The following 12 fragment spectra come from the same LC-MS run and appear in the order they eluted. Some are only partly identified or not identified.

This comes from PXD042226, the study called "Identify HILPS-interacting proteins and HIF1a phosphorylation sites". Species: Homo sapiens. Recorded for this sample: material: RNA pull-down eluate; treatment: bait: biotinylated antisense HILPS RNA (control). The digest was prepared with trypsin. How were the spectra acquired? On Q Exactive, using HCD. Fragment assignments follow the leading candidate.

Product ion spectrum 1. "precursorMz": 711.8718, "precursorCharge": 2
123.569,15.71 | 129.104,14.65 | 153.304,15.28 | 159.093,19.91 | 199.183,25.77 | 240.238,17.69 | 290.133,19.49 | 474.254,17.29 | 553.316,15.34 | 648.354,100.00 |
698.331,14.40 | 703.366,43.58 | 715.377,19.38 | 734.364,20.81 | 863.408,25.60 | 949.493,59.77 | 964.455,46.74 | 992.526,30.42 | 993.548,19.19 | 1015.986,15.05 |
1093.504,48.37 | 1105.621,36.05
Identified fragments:
- 474.254: y4
- 992.526: y9
- 1105.621: y10
- 553.316: y10²⁺
- 715.377: b6
- 949.493: b8
- 129.104: y1-H2O
- 290.133: a2
- 703.366: precursor-NH3²⁺
- 159.093: imm W
Best hit: WMLAGRPHPTQ(deam)K (0.75)
Measured neutral mass: 1421.729 Da

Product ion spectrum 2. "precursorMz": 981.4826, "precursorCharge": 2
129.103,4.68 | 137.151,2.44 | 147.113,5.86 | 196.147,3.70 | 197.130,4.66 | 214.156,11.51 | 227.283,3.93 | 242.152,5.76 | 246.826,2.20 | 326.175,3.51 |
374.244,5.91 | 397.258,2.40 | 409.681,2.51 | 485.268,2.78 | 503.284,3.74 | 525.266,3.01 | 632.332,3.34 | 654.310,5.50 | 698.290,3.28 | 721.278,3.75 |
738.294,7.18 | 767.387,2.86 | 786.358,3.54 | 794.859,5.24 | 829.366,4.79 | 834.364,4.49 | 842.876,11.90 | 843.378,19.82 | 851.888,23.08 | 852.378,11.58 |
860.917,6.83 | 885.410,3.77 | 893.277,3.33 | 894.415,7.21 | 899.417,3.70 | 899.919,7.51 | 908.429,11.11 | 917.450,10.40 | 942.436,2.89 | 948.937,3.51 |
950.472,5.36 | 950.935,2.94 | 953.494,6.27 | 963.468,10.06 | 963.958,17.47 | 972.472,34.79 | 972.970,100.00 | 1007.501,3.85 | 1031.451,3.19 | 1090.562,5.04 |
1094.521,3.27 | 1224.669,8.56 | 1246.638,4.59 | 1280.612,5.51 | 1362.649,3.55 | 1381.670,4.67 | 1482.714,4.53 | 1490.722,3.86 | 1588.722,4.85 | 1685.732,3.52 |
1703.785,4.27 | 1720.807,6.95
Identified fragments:
- 147.113: y1
- 374.244: y3
- 503.284: y4
- 654.310: y5
- 767.387: y6
- 953.494: y8
- 1090.562: y9
- 1246.638: y11
- 1490.722: y13
- 1720.807: y15
- 860.917: y15²⁺
- 917.450: y16²⁺
- 242.152: b2
- 1588.722: b14
- 794.859: b14²⁺
- 851.888: b15²⁺
- 908.429: b16²⁺
- 129.103: y1-H2O
- 485.268: y4-H2O
- 1703.785: y15-NH3
- 326.175: b3-NH3
- 698.290: b6-H2O
- 786.358: b14-NH3²⁺
- 1685.732: b15-NH3
- 842.876: b15-H2O²⁺
- 843.378: b15-NH3²⁺
- 899.417: b16-H2O²⁺
- 899.919: b16-NH3²⁺
- 214.156: a2
- 972.472: precursor-H2O²⁺
- 972.970: precursor-NH3²⁺
Best hit: QLTEEDGVHSVIEENIK with a sodium ion in place of a proton (+21.982 Da) (unlocalised) (0.90)
Source protein: Acetyl-CoA carboxylase 1 (ACACA, Q13085); Taxon: Homo sapiens; Measured neutral mass: 1960.951 Da

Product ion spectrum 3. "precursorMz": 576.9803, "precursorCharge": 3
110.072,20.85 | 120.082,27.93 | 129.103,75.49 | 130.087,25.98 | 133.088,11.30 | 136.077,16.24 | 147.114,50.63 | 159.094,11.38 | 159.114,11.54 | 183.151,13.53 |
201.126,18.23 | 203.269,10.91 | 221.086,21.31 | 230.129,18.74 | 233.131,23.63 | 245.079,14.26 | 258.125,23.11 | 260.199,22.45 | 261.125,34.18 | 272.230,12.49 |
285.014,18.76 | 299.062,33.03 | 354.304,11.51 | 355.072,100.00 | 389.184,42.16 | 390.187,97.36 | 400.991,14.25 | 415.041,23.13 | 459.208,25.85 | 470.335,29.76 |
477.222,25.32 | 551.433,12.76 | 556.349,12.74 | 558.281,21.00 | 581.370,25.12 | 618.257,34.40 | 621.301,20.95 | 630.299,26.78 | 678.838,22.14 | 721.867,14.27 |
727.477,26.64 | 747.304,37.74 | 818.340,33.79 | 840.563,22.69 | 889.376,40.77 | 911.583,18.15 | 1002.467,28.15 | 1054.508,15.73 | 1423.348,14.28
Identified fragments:
- 147.114: y1
- 260.199: y2
- 470.335: y4
- 727.477: y6
- 840.563: y7
- 556.349: y10²⁺
- 618.257: b6
- 747.304: b7
- 818.340: b8
- 889.376: b9
- 1002.467: b10
- 630.299: b12²⁺
- 678.838: b13²⁺
- 129.103: y1-H2O
- 130.087: y1-NH3
- 581.370: y5-H2O
- 258.125: b2-H2O
- 621.301: b12-H2O²⁺
- 120.082: imm F
Best hit: QFSSAD(-h2o)EAALKEPIIK (0.50); or QFSS(-h2o)ADEAALKEPIIK (0.15); or QFS(-h2o)SADEAALKEPIIK (0.15)
These differ only in where the modification sits.
Measured neutral mass: 1727.919 Da

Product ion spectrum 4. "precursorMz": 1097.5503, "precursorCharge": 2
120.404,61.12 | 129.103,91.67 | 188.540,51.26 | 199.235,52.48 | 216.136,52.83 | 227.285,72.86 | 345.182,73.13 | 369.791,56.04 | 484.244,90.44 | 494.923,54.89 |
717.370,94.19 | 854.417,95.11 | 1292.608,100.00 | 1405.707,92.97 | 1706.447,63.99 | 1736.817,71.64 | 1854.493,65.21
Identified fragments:
- 484.244: y4
- 854.417: y7
- 1292.608: y11
- 1405.707: y12
- 1736.817: y15
- 216.136: b2
- 345.182: b3
- 129.103: y1-H2O
Best hit: SKELTTEID(-h2o)NNIEQISSYK (0.35)
Measured neutral mass: 2193.086 Da

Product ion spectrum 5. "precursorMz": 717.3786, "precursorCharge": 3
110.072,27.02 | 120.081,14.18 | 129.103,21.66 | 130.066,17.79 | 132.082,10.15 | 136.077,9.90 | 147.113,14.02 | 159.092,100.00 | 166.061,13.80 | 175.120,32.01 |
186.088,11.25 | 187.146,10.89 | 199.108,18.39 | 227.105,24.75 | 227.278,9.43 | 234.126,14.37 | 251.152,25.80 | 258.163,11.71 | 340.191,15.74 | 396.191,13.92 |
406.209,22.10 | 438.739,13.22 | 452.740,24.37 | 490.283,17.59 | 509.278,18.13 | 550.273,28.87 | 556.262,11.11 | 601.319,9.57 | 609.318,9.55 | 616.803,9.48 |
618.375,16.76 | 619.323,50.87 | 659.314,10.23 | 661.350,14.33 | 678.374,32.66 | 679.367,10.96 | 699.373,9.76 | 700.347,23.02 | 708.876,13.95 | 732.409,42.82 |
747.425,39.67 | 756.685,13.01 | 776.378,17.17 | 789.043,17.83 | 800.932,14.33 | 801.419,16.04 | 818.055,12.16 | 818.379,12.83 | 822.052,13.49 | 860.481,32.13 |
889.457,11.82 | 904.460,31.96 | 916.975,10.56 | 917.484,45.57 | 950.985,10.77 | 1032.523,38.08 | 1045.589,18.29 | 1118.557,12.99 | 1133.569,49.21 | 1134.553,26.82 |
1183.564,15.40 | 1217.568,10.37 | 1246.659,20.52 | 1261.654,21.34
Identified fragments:
- 175.120: y1
- 490.283: y4
- 619.323: y5
- 732.409: y6
- 860.481: y7
- 917.484: y8
- 1032.523: y9
- 1133.569: y10
- 1246.659: y11
- 678.374: b6
- 904.460: b8
- 452.740: b8²⁺
- 509.278: b9²⁺
- 661.350: b6-NH3
- 340.191: int(PEL)
- 556.262: int(PELTD)
- 110.072: imm H
Best hit: KIHNANPELTDGQIQ(deam)AMLR (0.99)
Backbone bonds with an ion: 10 of 18; Source protein: Acetyl-CoA carboxylase 1 (ACACA, Q13085); Taxon: Homo sapiens; Measured neutral mass: 2149.114 Da

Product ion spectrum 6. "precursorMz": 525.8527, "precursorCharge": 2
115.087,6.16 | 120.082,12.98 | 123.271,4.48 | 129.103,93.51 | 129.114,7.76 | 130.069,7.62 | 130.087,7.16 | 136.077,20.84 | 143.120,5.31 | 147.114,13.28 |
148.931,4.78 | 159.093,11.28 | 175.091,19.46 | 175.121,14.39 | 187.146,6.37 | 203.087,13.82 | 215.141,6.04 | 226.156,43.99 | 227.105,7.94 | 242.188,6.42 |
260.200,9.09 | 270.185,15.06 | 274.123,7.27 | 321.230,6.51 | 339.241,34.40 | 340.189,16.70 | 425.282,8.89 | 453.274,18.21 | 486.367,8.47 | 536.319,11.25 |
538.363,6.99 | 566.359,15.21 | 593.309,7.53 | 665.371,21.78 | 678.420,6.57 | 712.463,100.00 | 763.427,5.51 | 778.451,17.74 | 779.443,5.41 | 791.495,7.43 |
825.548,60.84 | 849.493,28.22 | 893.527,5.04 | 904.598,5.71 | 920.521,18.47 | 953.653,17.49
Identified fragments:
- 147.114: y1
- 260.200: y2
- 486.367: y4
- 712.463: y6
- 825.548: y7
- 953.653: y8
- 226.156: b2
- 339.241: b3
- 678.420: b6
- 791.495: b7
- 904.598: b8
- 129.103: y1-H2O
- 130.087: y1-NH3
- 242.188: y2-H2O
- 321.230: b3-H2O
- 227.105: int(PE)
- 340.189: int(LPE)
- 453.274: int(LPEL)
- 566.359: int(PELLL)
Best hit: PKLPELLLK (0.99)
Backbone bonds with an ion: 7 of 8; Source protein: Acetyl-CoA carboxylase 1 (ACACA, Q13085); Taxon: Homo sapiens; Measured neutral mass: 1049.691 Da

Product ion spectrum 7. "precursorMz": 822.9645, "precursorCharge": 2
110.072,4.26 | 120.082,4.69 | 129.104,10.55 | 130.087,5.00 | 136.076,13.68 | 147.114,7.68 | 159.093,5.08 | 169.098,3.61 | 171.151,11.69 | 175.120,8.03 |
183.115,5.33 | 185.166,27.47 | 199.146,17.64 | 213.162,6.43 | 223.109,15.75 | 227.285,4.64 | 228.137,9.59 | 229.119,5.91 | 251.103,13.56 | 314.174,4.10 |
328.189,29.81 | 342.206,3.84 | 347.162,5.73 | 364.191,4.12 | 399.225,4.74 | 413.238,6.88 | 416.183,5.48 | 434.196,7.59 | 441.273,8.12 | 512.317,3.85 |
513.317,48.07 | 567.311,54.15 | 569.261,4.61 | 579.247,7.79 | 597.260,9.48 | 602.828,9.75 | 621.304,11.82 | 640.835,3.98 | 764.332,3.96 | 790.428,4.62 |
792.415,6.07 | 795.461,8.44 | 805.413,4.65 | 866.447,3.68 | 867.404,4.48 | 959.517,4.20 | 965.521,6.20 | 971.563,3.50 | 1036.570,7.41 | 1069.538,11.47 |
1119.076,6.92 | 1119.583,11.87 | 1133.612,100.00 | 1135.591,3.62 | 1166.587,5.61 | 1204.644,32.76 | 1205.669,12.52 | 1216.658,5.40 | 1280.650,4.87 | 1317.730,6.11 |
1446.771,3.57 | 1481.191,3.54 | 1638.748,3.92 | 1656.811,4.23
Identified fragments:
- 175.120: y1
- 513.317: y4
- 965.521: y8
- 1036.570: y9
- 1133.612: y10
- 567.311: y10²⁺
- 1204.644: y11
- 602.828: y11²⁺
- 1317.730: y12
- 1446.771: y13
- 199.146: b2
- 328.189: b3
- 441.273: b4
- 512.317: b5
- 171.151: a2
- 169.098: int(AP)
- 229.119: int(VE)
- 314.174: int(EIA)
- 342.206: int(VEI)
- 621.304: int(PAAH(ox)LD)
- 110.072: imm H
Best hit: VVEIAPAAH(ox)LDPQLR (0.70)
Measured neutral mass: 1643.914 Da

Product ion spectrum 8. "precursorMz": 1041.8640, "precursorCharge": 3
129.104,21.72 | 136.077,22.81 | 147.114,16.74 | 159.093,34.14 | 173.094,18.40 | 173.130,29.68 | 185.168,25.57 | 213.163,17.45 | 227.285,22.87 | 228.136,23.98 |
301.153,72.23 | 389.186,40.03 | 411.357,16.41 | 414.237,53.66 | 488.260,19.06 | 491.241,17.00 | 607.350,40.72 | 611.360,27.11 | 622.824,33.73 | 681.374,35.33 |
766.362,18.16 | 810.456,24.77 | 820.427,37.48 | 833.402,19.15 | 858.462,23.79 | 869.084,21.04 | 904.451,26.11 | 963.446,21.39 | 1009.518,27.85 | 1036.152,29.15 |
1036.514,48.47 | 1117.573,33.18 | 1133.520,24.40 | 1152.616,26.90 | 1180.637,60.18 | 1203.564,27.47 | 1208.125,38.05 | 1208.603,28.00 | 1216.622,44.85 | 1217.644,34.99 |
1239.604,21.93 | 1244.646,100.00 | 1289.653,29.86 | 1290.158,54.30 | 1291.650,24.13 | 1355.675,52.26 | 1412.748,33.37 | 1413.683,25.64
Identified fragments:
- 147.114: y1
- 607.350: y5
- 1180.637: y10
- 1216.622: y22²⁺
- 1290.158: y23²⁺
- 1355.675: y24²⁺
- 173.094: b2
- 301.153: b3
- 414.237: b4
- 1208.603: b22²⁺
- 129.104: y1-H2O
- 1208.125: y22-NH3²⁺
- 136.077: imm Y
Best hit: TAQIMFQAYGDKQGPLHGMLIN(deam)TPYVTK (0.40); or TAQIMFQAYGDKQ(deam)GPLHGMLINTPYVTK (0.25); or TAQIMFQ(deam)AYGDKQGPLHGMLINTPYVTK (0.10)
These differ only in where the modification sits.
Measured neutral mass: 3122.570 Da

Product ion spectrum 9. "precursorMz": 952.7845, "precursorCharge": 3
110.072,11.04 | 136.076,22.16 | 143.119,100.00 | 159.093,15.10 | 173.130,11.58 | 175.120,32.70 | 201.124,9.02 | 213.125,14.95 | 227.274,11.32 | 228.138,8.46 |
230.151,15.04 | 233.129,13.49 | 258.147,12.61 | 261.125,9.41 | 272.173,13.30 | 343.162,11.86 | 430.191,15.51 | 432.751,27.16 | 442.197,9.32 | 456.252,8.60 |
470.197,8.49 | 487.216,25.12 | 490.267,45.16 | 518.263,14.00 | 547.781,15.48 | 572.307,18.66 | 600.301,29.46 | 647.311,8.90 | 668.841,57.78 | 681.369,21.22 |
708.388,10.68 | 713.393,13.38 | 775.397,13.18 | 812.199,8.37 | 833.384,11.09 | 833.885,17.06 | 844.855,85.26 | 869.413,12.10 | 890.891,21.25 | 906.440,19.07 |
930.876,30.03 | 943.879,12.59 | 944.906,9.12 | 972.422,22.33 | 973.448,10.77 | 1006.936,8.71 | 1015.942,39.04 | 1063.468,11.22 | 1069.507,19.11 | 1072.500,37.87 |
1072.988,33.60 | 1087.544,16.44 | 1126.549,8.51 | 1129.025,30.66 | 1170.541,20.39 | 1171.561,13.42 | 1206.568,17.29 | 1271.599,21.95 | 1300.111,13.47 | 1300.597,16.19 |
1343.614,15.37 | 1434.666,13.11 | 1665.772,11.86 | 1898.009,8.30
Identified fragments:
- 175.120: y1
- 518.263: y4
- 647.311: y5
- 775.397: y6
- 906.440: y7
- 1069.507: y8
- 1170.541: y9
- 1271.599: y10
- 1434.666: y11
- 1665.772: y14
- 833.384: y14²⁺
- 890.891: y15²⁺
- 972.422: y16²⁺
- 1015.942: y17²⁺
- 1129.025: y19²⁺
- 1300.111: y23²⁺
- 1343.614: y24²⁺
- 258.147: b2
- 430.191: b4
- 487.216: b5
- 600.301: b6
- 713.393: b7
- 1006.936: y17-H2O²⁺
- 1063.468: y18-H2O²⁺
- 143.119: a1
- 230.151: a2
- 572.307: a6
- 173.130: int(LS-CO)
- 201.124: int(LS)
- 343.162: int(DGGL)
- 136.076: imm Y
- 833.885: y14²⁺+i
Best hit: (cam)-LSDGGLLLSYDGSSYTTYMKEEVDR (0.85)
Backbone bonds with an ion: 19 of 24; Source protein: Acetyl-CoA carboxylase 1 (ACACA, Q13085); Taxon: Homo sapiens; Measured neutral mass: 2855.332 Da

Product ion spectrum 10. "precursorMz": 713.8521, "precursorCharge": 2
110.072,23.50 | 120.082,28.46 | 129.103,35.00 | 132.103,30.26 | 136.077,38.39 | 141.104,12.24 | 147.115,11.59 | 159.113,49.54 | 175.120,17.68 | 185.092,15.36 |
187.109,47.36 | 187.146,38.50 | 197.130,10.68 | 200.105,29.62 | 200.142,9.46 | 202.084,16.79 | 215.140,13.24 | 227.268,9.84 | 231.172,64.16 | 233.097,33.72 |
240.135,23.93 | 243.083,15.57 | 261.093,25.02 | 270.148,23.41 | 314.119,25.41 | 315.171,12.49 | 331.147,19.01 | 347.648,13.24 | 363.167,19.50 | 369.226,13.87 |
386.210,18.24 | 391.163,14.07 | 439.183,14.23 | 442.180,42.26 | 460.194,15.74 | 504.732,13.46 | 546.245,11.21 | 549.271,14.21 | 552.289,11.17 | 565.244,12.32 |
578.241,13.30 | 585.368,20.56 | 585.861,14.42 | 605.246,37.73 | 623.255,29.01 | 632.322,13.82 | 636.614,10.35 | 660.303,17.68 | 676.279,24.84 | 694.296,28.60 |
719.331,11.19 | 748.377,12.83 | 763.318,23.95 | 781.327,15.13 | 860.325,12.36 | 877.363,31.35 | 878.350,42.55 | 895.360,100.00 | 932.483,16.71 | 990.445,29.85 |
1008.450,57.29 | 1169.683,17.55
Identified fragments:
- 132.103: y1
- 231.172: y2
- 261.093: b2
- 460.194: b4
- 623.255: b5
- 694.296: b6
- 781.327: b7
- 895.360: b8
- 1008.450: b9
- 243.083: b2-H2O
- 314.119: b3-H2O
- 442.180: b4-H2O
- 605.246: b5-H2O
- 676.279: b6-H2O
- 763.318: b7-H2O
- 877.363: b8-H2O
- 878.350: b8-NH3
- 990.445: b9-H2O
- 233.097: a2
- 159.113: int(SV-CO)
- 187.109: int(SV)
- 187.146: int(IT-CO)
- 197.130: int(IT-H2O)
- 200.105: int(AQ)
- 202.084: int(SN)
- 215.140: int(IT)
- 315.171: int(SNI)
- 331.147: int(MAQ)
- 363.167: int(AQY)
- 386.210: int(ASNI)
- 136.077: imm Y
Best hit: EMAQYASNITSVL (0.99)
Backbone bonds with an ion: 9 of 12; Source protein: Acetyl-CoA carboxylase 1 (ACACA, Q13085); Taxon: Homo sapiens; Measured neutral mass: 1425.690 Da

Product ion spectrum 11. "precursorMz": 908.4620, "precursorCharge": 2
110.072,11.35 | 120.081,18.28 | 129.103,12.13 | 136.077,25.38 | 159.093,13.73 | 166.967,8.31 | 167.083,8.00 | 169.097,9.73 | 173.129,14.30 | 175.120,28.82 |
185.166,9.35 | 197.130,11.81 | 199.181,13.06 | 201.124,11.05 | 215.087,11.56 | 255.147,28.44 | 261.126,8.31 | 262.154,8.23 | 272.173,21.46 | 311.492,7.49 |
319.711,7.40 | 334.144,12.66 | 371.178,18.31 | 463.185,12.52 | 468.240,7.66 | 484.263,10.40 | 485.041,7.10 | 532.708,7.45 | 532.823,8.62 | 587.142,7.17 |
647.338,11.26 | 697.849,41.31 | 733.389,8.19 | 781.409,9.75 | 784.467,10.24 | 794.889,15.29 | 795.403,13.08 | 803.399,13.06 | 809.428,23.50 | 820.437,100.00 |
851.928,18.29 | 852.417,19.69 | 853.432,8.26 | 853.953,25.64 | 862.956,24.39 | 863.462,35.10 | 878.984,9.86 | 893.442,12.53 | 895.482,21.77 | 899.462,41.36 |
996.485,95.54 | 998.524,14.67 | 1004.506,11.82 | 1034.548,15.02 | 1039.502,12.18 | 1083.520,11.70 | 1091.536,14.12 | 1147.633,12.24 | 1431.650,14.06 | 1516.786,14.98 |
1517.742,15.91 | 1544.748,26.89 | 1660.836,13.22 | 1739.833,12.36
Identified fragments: nothing assigned
Best hit: no confident match
Measured neutral mass: 1814.909 Da

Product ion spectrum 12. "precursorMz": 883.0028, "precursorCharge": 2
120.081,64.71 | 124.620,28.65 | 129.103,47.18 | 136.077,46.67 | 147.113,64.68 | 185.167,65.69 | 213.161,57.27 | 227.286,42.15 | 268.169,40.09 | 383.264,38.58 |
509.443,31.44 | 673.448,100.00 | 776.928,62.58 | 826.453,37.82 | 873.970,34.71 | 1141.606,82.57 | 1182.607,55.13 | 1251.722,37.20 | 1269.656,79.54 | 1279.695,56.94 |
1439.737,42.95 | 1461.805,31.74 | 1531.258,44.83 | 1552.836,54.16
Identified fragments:
- 147.113: y1
- 1182.607: y11
- 1269.656: y12
- 1439.737: y14
- 1552.836: y15
- 776.928: y15²⁺
- 826.453: y16²⁺
- 213.161: b2
- 383.264: b4
- 129.103: y1-H2O
- 185.167: a2
- 120.081: imm F
Best hit: LVLGLSFSAALNAPIEK and a sodium ion in place of a proton (+21.982 Da), position not fixed by the fragments (0.40)
Measured neutral mass: 1763.991 Da